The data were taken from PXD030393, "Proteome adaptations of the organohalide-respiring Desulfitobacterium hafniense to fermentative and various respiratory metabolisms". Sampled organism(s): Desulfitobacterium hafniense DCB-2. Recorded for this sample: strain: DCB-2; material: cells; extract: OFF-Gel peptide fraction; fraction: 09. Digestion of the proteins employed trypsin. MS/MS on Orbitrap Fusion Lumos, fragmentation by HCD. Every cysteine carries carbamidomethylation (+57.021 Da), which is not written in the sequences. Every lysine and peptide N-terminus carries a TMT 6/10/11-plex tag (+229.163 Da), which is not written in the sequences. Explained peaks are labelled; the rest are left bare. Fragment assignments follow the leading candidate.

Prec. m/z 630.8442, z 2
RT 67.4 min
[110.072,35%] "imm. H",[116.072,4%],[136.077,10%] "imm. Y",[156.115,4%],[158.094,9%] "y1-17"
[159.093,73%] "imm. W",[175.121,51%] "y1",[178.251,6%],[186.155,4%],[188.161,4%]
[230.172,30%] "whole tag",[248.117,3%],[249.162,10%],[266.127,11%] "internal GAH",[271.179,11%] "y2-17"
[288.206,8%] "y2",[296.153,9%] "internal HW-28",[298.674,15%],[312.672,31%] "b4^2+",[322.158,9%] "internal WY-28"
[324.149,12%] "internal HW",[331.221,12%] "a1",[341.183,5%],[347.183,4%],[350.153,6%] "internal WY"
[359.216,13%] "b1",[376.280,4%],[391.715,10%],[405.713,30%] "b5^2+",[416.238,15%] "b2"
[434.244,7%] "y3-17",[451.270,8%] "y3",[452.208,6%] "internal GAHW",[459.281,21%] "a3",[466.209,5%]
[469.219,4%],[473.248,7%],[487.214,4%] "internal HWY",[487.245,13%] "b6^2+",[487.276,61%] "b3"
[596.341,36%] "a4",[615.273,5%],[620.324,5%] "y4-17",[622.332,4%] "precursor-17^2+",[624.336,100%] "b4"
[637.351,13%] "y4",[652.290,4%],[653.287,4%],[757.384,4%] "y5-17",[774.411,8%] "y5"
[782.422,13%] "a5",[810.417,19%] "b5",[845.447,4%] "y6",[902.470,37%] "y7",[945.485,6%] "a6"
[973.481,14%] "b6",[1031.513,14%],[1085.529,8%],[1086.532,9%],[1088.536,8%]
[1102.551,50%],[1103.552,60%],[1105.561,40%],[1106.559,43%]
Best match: EGAHWYLR
Chance of being right: 0.99
Modifications: only the fixed ones
Calculated monoisotopic mass: 1259.6614 Da
Precursor error: +9.9 ppm
Explained intensity: 69%
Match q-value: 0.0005
Protein match: Ribosome maturation factor RimP (rimP, B8FR10)
Residues: 32-39
Organism: Desulfitobacterium hafniense
Observed mass: 1259.674 Da
Order taken from the database: none